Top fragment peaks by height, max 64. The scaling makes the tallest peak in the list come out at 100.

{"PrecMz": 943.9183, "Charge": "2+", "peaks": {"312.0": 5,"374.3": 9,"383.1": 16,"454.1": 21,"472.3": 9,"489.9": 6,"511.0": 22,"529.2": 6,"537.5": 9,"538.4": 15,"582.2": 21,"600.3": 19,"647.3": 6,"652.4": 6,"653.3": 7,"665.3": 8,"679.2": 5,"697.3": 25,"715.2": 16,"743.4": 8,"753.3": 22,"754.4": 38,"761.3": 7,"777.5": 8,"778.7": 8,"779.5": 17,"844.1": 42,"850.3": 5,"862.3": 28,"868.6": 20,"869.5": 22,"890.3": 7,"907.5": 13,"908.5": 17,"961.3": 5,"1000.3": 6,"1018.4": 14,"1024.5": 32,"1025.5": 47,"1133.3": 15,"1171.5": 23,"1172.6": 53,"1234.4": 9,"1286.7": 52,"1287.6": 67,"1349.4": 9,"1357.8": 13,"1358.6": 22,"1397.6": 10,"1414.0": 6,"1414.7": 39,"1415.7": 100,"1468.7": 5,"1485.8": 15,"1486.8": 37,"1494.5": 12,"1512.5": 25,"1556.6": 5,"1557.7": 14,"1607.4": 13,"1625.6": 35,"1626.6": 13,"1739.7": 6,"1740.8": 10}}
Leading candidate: EAEAAGADFVGDTDYIN(+0.98)K (95%)
Modified residues: deamidation on N17; Elemental formula: C81H119N19O33; Calculated mass: 1885.8218 Da; Matched intensity: 65%; Backbone bonds with an ion: 15 of 17; Protein match: Large ribosomal subunit protein uL1 (rplA, Q06797); Location: 86-103; Organism: Bacillus subtilis; Order not shown by the fragments: E1-A2, V10-G11
Assigned peaks: 538.4 y4, 653.3 y5, 754.4 y6, 869.5 y7, 1025.5 y9, 1172.6 y10, 1287.6 y11, 1358.6 y12, 1415.7 y13, 1486.8 y14, 1557.7 y15, 779.5 y15++, 844.1 y16++, 472.3 b5, 529.2 b6, 600.3 b7, 715.2 b8, 862.3 b9, 1018.4 b11, 1512.5 b15, 1625.6 b16, 1740.8 b17, 908.5 y8-H2O, 1397.6 y13-H2O, 1468.7 y14-H2O, 1739.7 y17-H2O, 312.0 b3-H2O, 383.1 b4-H2O, 454.1 b5-H2O, 582.2 b7-H2O, 697.3 b8-H2O, 1626.6 b16 isotope

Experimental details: The sample is from Bacillus subtilis subsp. subtilis str. 168. Conditions of this sample: strain: 168; material: cells; medium: LB; extract: anti-FLAG affinity pull-down, in-gel tryptic digest. enzyme=trypsin. Data were collected on Q Exactive Plus. Fragments were measured at unit resolution, so match them within 0.5 m/z.